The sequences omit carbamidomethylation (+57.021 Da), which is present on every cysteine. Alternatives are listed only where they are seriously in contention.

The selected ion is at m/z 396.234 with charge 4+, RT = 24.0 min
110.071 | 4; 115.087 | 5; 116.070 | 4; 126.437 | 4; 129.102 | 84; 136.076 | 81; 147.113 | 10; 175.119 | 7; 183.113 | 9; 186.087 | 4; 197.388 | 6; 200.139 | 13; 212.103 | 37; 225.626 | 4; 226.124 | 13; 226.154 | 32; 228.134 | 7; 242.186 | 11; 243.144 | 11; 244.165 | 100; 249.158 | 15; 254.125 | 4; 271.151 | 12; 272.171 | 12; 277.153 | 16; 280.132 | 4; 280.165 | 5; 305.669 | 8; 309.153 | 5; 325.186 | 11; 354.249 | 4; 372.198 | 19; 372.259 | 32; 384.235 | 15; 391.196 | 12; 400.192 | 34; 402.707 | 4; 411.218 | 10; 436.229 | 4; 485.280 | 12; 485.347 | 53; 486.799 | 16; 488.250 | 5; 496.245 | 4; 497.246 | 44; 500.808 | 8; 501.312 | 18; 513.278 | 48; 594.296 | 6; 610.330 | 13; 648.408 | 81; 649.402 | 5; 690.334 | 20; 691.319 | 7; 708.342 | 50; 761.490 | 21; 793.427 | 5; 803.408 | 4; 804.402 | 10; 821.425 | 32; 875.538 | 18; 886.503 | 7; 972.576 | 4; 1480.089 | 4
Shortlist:
1. LNREPPNIYLKPK (99%)
Theoretical neutral mass: 1580.9039 Da | Matched intensity: 78% | Backbone bonds with an ion: 11 of 12 | Taxon: Sordaria macrospora | Order not fixed by the main ion series: L1-N2
Peak annotations: y1-H2O at 129.102, immonium Y at 136.076, y1 at 147.113, a2 at 200.139, internal PN at 212.103, y2-H2O at 226.154, b2 at 228.134, internal LK at 242.186, y2 at 244.165, internal IY-CO at 249.158, internal NR at 271.151, internal IY at 277.153, b5++ at 305.669, internal PPN at 309.153, internal PNI at 325.186, y3-H2O at 354.249, y3 at 372.259, b3 at 384.235, internal NIY at 391.196, internal NRE at 400.192, b7-NH3++ at 402.707, b7++ at 411.218, a4 at 485.280, y4 at 485.347, y8++ at 486.799, internal PNIY at 488.250, internal NREP at 497.246, b4 at 513.278, b5 at 610.330, y5 at 648.408, y6 at 761.490, a7 at 793.427, b7-H2O at 803.408, b7-NH3 at 804.402, b7 at 821.425, y7 at 875.538

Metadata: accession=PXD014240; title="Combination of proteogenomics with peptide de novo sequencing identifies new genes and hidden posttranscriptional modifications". The material is from Sordaria macrospora. Experimental condition: strain: R19027 (wild type); genotype: wild type; genome: PRJNA391581; material: mycelium; time: 7 days; medium: BMM liquid medium; method: trypsin digestion, pH 8. The proteins underwent trypsin digestion.